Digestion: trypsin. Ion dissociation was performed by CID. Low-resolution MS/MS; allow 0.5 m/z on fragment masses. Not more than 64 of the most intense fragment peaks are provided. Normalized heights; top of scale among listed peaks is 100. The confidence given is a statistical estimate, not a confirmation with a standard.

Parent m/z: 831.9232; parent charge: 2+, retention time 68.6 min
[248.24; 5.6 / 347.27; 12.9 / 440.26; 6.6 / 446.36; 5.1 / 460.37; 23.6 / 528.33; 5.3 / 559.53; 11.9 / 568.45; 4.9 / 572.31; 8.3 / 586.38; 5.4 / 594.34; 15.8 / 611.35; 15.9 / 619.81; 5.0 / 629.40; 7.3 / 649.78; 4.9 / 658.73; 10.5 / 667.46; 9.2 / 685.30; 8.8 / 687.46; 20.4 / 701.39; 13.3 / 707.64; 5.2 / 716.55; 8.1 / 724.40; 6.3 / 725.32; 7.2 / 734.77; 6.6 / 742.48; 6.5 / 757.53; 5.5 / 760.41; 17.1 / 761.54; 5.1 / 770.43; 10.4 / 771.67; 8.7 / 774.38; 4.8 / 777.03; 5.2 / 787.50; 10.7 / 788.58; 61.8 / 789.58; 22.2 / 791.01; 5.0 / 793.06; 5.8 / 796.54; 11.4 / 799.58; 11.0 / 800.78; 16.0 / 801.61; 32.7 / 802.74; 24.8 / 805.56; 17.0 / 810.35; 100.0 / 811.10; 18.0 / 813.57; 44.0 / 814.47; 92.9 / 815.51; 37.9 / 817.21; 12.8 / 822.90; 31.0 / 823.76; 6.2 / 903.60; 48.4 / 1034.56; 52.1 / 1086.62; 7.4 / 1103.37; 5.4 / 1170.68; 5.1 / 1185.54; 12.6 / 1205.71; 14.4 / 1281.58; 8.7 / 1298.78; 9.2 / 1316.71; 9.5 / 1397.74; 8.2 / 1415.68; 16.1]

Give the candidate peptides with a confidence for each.
EAEQK(+43.01)MTDGAVLVTK, 0.90

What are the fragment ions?
y2 at 248.24, y3 at 347.27, b4-18 at 440.26, y4 at 460.37, y5 at 559.53, b5-18 at 611.35, b5 at 629.40, y12^2+ at 667.46, y7 at 687.46, b6-18 at 742.48, b6 at 760.41, b6 iso1 at 761.54, precursor-18^2+ at 822.90, y9 at 903.60, y10 at 1034.56, b10-18 at 1086.62, b11-18 at 1185.54, y11 at 1205.71, b12 at 1316.71, b13-18 at 1397.74, b13 at 1415.68

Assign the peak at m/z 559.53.
m/z 559.53 corresponds to y5, i.e. the last 5 residues (VLVTK), charge 1+.